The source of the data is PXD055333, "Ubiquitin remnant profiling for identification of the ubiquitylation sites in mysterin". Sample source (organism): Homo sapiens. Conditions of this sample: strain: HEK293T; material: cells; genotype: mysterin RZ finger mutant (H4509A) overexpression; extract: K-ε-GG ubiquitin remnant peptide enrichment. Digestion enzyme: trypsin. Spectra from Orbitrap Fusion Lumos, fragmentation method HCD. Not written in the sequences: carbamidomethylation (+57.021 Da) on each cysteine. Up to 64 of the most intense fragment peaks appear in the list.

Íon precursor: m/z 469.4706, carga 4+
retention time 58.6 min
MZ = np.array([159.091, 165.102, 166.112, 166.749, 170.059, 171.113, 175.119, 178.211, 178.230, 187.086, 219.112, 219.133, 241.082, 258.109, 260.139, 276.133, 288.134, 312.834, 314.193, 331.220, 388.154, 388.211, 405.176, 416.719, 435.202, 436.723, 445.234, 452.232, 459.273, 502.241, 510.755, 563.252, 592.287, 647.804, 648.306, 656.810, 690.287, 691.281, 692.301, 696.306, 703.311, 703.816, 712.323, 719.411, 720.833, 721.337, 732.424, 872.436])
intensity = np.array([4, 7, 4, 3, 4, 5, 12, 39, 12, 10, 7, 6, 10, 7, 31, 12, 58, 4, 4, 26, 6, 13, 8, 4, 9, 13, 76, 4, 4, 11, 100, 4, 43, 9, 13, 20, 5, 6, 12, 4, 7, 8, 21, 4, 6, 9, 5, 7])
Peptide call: TWFQEYMNSK[GG]DRR
Est. probability: 99%
Other contenders: none
PTMs: a diglycine remnant of ubiquitin on K10 | Monoisotopic mass: 1873.8530 Da | Precursor error: +0.2 ppm | Explained intensity: 76% | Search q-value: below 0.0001 | Protein match: Nuclear pore complex protein Nup93 (NUP93, Q8N1F7) | Location: 350-362 | Species: Homo sapiens | Order not shown by the fragments: T1-W2, S9-D11
Fragment annotation: imm W at 159.091, y2++ at 166.112, y1 at 175.119, int QE at 258.109, a2 at 260.139, int FQ at 276.133, b2 at 288.134, y2-NH3 at 314.193, y2 at 331.220, y5++ at 388.211, int FQE at 405.176, b3 at 435.202, y6-NH3++ at 436.723, y6++ at 445.234, y7-NH3++ at 502.241, y7++ at 510.755, b4 at 563.252, y8++ at 592.287, y9-H2O++ at 647.804, y9-H2O++ iso1 at 648.306, y9++ at 656.810, b5 at 692.301, y10-NH3++ at 712.323, y10++ at 720.833, y10++ iso1 at 721.337, y6-NH3 at 872.436